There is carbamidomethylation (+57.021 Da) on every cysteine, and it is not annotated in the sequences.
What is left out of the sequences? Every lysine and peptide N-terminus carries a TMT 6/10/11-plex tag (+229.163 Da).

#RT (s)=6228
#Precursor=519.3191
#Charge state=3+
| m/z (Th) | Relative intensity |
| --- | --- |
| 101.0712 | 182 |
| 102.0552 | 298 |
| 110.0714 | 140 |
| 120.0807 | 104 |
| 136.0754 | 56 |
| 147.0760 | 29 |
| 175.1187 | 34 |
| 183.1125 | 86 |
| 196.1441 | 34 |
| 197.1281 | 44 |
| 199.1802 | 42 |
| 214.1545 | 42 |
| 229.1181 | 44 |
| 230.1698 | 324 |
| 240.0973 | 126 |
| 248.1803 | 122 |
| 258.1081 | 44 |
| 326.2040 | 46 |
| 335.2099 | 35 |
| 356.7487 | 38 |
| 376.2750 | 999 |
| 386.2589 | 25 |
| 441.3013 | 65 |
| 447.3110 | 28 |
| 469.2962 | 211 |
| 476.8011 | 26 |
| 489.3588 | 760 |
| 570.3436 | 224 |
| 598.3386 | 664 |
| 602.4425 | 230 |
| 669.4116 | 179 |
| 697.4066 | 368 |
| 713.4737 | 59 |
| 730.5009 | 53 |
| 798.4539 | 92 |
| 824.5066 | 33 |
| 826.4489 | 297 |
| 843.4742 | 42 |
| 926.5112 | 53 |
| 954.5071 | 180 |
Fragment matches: Imm-Q 101.0712 | Imm-E 102.0552 | whole tag 230.1698 | int. EQ-H2O 240.0973 | int. EQ 258.1081 | y(1) 376.2750 | y(2) 489.3588 | y(3) 602.4425 | a(5) 669.4116 | b(5) 697.4066 | y(4)-NH3 713.4737 | y(4) 730.5009 | a(6) 798.4539 | b(6) 826.4489 | a(7) 926.5112 | b(7) 954.5071
ID: EPAGLEQILK (almost certain)
PTMs: only the fixed ones | Calculated mass: 1554.9387 Da | Backbone bonds with an ion: 5 of 9 | Neutral mass: 1554.935 Da | Order not shown by the fragments: E1-L5

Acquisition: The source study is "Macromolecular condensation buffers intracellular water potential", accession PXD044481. The sample originates from Mus musculus. Experimental condition: material: primary lung fibroblasts; tmt channels: control, hypoosmotic, hyperosmotic, low temperature, high temperature (duplicates) mixed in one run. The digesting enzyme was trypsin. Precursors were fragmented using HCD; instrument: Q Exactive.